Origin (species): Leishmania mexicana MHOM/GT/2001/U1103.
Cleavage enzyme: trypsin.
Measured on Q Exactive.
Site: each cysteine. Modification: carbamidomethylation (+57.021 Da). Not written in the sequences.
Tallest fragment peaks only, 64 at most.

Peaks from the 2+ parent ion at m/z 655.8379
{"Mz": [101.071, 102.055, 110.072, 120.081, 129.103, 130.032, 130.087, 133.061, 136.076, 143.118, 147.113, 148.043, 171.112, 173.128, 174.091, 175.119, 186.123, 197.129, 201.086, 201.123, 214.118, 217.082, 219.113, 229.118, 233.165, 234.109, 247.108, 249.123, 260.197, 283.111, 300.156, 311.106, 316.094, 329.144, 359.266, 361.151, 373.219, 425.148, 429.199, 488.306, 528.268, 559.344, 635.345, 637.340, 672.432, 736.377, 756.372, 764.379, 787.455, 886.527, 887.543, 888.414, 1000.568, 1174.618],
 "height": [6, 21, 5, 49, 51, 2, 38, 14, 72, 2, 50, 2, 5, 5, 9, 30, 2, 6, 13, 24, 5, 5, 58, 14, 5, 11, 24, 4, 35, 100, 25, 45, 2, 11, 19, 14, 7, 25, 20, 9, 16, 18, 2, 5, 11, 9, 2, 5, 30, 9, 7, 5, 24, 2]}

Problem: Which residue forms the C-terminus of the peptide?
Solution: K (lysine).

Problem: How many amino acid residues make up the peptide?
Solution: Length: 11 residues.

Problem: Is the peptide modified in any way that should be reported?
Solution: Yes. To be listed: oxidation on M1.

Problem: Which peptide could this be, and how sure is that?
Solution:
* M(ox)YNVDIAEVLK (99%)

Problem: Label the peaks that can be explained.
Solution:
| m/z | ion |
|---|---|
| 102.06 | imm(E) |
| 129.10 | y1-18 |
| 130.09 | y1-17 |
| 136.08 | imm(Y) |
| 147.11 | y1 |
| 186.12 | int NV-28 |
| 201.09 | int AE |
| 201.12 | int DI-28 |
| 214.12 | int NV |
| 229.12 | int DI |
| 247.11 | b2-64 |
| 260.20 | y2 |
| 283.11 | a2 |
| 300.16 | int DIA |
| 311.11 | b2 |
| 329.14 | int NVD |
| 359.27 | y3 |
| 361.15 | b3-64 |
| 425.15 | b3 |
| 429.20 | int DIAE |
| 488.31 | y4 |
| 559.34 | y5 |
| 672.43 | y6 |
| 787.46 | y7 |
| 886.53 | y8 |
| 888.41 | b8-64 |
| 1000.57 | y9 |

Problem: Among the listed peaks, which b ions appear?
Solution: b2 and b3.